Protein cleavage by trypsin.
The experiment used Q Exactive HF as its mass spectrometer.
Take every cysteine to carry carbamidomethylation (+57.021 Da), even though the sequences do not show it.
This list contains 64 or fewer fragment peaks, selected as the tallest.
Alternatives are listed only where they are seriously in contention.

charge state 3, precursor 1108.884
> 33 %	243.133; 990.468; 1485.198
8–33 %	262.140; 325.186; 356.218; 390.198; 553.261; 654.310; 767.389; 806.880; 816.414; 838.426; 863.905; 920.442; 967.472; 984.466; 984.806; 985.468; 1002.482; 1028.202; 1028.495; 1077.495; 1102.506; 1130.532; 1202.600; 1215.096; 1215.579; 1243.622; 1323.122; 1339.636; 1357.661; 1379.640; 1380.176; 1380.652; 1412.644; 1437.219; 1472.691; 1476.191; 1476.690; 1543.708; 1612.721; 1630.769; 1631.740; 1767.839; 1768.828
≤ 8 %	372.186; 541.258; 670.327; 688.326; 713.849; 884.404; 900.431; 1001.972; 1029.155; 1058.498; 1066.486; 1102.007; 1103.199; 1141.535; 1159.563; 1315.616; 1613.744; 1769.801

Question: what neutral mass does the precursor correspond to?
The value is 3323.630 Da, the product of (m/z − 1.00728) and 3.

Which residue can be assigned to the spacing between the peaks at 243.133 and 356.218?
The gap amounts to 113.085; the matching residue is leucine or isoleucine (L/I) at residue mass 113.084.

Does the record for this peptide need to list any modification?
No modification to report.

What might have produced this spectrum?
ELIPNLSEFKGTLDHSADNLYEALTYQDK [99%]

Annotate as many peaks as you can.
243.133 (b2), 262.140 (y2), 325.186 (IPN internal), 356.218 (b3), 372.186 (y3-H2O), 390.198 (y3), 541.258 (PNLSE internal), 553.261 (y4), 654.310 (y5), 670.327 (y11-H2O²⁺), 688.326 (PNLSEF internal), 767.389 (y6), 806.880 (y14-H2O²⁺), 838.426 (y7), 884.404 (y15²⁺), 967.472 (y8), 1077.495 (y19²⁺), 1103.199 (precursor-NH3³⁺), 1130.532 (y9), 1141.535 (y20²⁺), 1215.096 (y21²⁺), 1243.622 (y10), 1323.122 (y23²⁺), 1339.636 (y11-H2O), 1357.661 (y11), 1379.640 (y24²⁺), 1472.691 (y12), 1476.191 (y26-H2O²⁺), 1476.690 (y26-NH3²⁺), 1485.198 (y26²⁺), 1543.708 (y13), 1612.721 (y14-H2O), 1613.744 (y14-NH3), 1630.769 (y14), 1767.839 (y15), 1768.828 (y15 13C)

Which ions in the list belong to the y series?
y2, y3, y4, y5, y6, y7, y8, y9, y10, y11, y12, y13, y14, y15, y19, y20, y21, y23, y24 and y26.

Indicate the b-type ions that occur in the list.
b2 and b3.

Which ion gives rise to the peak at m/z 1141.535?
Identity of m/z 1141.535: y20²⁺ - the last 20 residues (KGTLDHSADNLYEALTYQDK), charge 2+.